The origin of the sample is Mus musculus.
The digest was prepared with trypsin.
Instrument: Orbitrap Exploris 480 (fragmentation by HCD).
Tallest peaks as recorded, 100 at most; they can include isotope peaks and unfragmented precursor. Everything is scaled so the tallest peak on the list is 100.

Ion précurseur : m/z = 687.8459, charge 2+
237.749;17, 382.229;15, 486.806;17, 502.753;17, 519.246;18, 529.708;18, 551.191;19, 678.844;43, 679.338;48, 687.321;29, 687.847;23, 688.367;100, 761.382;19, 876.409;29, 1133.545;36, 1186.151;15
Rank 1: QIEKDLEEQSR (confidence 0.99)
PTMs: none
Formula: C56H95N17O23
Error: -1.0 ppm
Explained intensity: 50%
Bonds covered: 5 of 10
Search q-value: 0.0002
Measured neutral mass: 1373.677 Da
Annotation: 502.75 -> y8++; 519.25 -> y4; 678.84 -> precursor-H2O++; 679.34 -> precursor-NH3++; 687.85 -> precursor++; 761.38 -> y6; 876.41 -> y7; 1133.55 -> y9